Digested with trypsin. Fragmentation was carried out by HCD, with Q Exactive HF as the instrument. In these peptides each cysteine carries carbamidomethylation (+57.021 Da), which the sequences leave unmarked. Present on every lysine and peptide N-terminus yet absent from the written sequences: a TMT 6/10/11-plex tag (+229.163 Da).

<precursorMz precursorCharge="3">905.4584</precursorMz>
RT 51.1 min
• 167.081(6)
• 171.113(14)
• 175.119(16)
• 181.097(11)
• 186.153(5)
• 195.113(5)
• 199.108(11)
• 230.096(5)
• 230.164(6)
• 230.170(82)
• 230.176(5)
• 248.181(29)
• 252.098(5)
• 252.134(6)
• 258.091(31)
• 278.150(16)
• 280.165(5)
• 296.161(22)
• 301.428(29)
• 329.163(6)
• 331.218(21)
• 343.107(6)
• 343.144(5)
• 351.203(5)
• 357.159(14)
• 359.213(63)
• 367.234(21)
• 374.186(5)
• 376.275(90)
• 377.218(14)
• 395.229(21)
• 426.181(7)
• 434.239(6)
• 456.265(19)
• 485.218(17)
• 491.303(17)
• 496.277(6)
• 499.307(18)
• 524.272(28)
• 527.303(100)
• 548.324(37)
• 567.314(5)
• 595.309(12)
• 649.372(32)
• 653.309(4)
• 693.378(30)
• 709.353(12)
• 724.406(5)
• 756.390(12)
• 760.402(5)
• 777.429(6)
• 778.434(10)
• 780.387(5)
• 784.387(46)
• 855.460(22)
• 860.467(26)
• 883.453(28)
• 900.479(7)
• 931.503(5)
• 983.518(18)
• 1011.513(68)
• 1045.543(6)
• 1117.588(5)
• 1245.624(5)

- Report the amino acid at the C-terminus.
  Lysine, i.e. K.

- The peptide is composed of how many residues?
  Residue count: 21.

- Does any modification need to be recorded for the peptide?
  Yes. Reportable: oxidation on M16.

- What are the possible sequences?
  EPAPCVQPPTVEANAM(+15.99)QTGDK 99%

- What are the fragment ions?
  171.113 internal-PT-CO, 181.097 internal-PT-H2O, 195.113 internal-PP, 199.108 internal-PT, 230.096 internal-PC-CO, 230.170 tag ion, 258.091 internal-PC, 278.150 internal-PPT-H2O, 296.161 internal-PPT, 331.218 a1, 357.159 internal-PCV, 359.213 b1, 376.275 y1, 395.229 internal-PPTV, 426.181 internal-PAPC, 456.265 b2, 485.218 internal-PCVQ, 491.303 y2, 499.307 a3, 524.272 internal-PPTVE, 527.303 b3, 548.324 y3, 595.309 internal-PPTVEA, 649.372 y4, 653.309 internal-PAPCVQ, 756.390 a5, 760.402 y5-NH3, 777.429 y5, 784.387 b5, 855.460 a6, 860.467 y6-CH4SO, 883.453 b6, 931.503 y7-CH4SO, 983.518 a7, 1011.513 b7, 1045.543 y8-CH4SO, 1245.624 y10-CH4SO

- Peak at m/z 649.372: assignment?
  m/z 649.372 represents y4, namely the last 4 residues (TGDK), charge 1+.

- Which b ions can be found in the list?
  b1, b2, b3, b5, b6 and b7.

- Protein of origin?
  Breast carcinoma-amplified sequence 1 homolog (Bcas1, Q80YN3), residues 570 to 590.

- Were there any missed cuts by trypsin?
  No missed cleavages.